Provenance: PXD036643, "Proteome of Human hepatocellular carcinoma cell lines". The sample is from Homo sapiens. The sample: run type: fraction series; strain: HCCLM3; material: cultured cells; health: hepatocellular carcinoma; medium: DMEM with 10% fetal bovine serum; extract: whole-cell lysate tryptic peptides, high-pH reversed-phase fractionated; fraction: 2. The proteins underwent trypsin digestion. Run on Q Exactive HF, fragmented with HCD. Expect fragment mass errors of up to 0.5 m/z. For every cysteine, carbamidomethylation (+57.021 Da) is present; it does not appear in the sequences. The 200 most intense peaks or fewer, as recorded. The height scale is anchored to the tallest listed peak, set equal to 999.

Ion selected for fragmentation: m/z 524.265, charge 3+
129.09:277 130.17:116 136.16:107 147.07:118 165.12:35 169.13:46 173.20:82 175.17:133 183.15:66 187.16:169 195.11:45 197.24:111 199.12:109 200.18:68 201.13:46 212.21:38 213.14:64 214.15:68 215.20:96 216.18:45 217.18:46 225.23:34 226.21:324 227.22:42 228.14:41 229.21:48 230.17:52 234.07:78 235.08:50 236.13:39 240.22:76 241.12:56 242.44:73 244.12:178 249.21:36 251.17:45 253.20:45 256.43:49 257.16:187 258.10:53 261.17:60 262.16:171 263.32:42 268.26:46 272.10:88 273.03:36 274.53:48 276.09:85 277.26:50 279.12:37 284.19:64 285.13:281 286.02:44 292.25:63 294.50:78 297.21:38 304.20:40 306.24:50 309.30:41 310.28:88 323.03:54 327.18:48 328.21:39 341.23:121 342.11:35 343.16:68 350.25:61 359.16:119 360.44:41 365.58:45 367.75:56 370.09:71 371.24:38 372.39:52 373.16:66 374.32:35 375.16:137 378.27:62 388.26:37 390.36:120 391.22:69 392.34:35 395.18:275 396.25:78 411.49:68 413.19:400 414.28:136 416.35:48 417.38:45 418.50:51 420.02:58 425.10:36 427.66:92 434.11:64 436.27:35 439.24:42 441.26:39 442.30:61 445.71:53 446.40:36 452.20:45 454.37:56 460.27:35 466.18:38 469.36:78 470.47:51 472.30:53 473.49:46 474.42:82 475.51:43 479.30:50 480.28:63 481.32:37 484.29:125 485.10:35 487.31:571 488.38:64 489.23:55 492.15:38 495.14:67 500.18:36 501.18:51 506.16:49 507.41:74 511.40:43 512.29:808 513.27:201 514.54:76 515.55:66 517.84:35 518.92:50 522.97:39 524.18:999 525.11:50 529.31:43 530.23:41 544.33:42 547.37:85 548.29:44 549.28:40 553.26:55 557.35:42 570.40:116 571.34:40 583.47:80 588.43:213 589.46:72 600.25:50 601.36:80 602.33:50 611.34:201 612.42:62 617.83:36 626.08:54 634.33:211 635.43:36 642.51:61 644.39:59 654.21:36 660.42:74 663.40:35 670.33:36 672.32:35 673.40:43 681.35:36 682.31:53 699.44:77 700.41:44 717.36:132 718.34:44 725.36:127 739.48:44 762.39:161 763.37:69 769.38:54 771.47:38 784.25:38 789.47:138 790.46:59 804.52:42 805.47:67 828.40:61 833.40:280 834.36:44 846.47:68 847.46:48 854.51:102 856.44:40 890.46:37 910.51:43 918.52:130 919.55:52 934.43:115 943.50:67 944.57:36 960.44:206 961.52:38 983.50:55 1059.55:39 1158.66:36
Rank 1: HFQVVNEETPKDK
Confidence: 0.99
Chemical formula: C69H107N19O23
Backbone bonds with an ion: 11 of 12
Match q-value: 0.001
Source protein: Rab GTPase-activating protein 1 (RABGAP1, Q9Y3P9)
Position in protein: 391-403
Cleavage: one end was not made by the enzyme
Ion assignments:
y1 +K	147.07
y2 +D	262.16
y3 +K	390.36
y4 +P	487.31
y5 +T	588.43
y6++ +E	359.16
y7 +E	846.47
y8 +N	960.44
y9 +V	1059.55
y10 +V	1158.66
b2 +HF	285.13
b3 +Q	413.19
b4 +V	512.29
b5 +V	611.34
b6 +N	725.36
b7 +E	854.51
b7++	427.66
b8 +E	983.50
y1-H2O	129.09
b3-H2O	395.18
a2	257.16
a4	484.29
y2-H2O or y4++	244.12
y6 or y12++	717.36
b3 iso1	414.28
y4 iso1	488.38
b4 iso1	513.27
y5 iso1	589.46
b5 iso1	612.42
y8 iso1	961.52